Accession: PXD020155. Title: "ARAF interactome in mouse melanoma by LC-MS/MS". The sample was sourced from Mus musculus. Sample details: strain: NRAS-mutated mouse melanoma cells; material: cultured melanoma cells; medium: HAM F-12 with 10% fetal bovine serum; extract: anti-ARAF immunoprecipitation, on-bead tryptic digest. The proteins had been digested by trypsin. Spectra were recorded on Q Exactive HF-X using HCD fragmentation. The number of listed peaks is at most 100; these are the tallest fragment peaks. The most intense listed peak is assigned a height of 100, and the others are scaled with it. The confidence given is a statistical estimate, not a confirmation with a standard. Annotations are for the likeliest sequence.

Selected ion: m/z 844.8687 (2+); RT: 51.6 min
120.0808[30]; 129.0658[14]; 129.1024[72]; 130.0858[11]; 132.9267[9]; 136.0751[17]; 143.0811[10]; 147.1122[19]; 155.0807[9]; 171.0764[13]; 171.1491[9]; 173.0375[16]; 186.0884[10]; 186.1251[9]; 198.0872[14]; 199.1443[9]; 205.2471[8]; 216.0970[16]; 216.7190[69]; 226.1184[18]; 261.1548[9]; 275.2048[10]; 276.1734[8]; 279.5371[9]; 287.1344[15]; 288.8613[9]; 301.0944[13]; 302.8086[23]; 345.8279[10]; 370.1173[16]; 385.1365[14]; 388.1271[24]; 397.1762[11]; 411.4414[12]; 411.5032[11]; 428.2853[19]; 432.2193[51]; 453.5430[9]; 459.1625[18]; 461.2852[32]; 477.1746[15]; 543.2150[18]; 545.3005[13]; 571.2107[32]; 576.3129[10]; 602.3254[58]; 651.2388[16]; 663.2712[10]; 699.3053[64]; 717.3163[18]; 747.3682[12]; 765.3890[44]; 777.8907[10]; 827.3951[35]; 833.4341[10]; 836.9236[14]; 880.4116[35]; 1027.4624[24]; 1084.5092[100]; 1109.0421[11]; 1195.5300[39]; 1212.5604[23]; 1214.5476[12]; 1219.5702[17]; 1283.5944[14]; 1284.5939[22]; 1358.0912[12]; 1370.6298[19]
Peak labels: 1084.5092 y10; 129.1024 y1-H2O; 602.3254 y6; 432.2193 y4; 765.3890 y7; 1195.5300 y11-NH3; 880.4116 y8; 120.0808 immonium F; 388.1271 b5-H2O; 1212.5604 y11; 1284.5939 y12 M+1; 1370.6298 y13; 147.1122 y1; 459.1625 b6-H2O; 136.0751 immonium Y; 216.0970 b3; 287.1344 internal SAQ; 477.1746 b6; 1283.5944 y12; 198.0872 b3-H2O; 129.0658 b2; 545.3005 y5; 301.0944 b4-H2O; 130.0858 y1-NH3; 186.0884 internal QG; 261.1548 y2
Proposed peptides:
- GASCSAQGFDYGLGNNK (99%)
Modified residues: none; Formula: C70H105N21O26S; Backbone bonds with an ion: 13 of 16; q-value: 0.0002; Protein match: E3 ubiquitin-protein ligase MYCBP2 (Mycbp2, Q7TPH6); Location: 2717-2733; Observed mass: 1687.723 Da